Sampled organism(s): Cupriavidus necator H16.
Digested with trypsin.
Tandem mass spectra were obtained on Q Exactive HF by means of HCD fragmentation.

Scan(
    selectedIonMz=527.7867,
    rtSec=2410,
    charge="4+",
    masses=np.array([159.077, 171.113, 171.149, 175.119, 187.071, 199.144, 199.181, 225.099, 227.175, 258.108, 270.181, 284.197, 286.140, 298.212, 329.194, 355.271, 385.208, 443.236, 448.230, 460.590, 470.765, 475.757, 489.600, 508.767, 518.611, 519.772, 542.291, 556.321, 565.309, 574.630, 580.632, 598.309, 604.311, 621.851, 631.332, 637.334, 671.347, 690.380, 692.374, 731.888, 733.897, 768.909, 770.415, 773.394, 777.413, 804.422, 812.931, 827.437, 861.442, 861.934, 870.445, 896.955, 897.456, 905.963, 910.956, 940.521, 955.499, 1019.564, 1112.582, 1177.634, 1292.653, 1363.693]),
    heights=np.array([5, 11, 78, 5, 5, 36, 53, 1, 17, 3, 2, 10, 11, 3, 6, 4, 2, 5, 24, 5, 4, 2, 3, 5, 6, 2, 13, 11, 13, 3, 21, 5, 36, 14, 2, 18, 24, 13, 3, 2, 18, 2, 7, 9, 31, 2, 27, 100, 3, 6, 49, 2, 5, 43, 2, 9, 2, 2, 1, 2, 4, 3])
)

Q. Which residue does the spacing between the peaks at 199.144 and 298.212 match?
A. Gap of 99.068 observed, consistent with residue mass 99.068 for valine (V).

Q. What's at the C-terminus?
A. Arginine, i.e. R.

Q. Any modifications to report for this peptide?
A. No, there is none to report.

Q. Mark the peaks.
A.
175.119 y1 +R
448.230 y3 +WS
773.394 y6 +PID
508.767 y8^2+ +SR
565.309 y9^2+ +L
621.851 y10^2+ +I
690.380 y11^2+ +H
460.590 y11^3+
733.897 y12^2+ +S
489.600 y12^3+
777.413 y13^2+ +S
518.611 y13^3+
812.931 y14^2+ +A
542.291 y14^3+
870.445 y15^2+ +D
580.632 y15^3+
905.963 y16^2+ +A
604.311 y16^3+
955.499 y17^2+ +V
637.334 y17^3+
199.144 b2 +VV
298.212 b3 +V
1112.582 y9-17
804.422 y14-17^2+
861.442 y15-18^2+
861.934 y15-17^2+
896.955 y16-18^2+
897.456 y16-17^2+
171.149 a2
159.077 internal AS
171.113 internal VA
187.071 internal AD
225.099 internal SH
258.108 internal ADA
270.181 internal VVA
286.140 internal VAD
385.208 internal VVAD

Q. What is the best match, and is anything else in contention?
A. VVVADASSHILSRPIDWSR (high, 99%)
Another precursor seems to contribute: IIGVDLNPGR/2 at m/z 527.31, with b2 227.175, b3 284.197, y3 329.194, y4 443.236, y5 556.321, y6 671.347, y7 770.415, y8 827.437, y9 940.521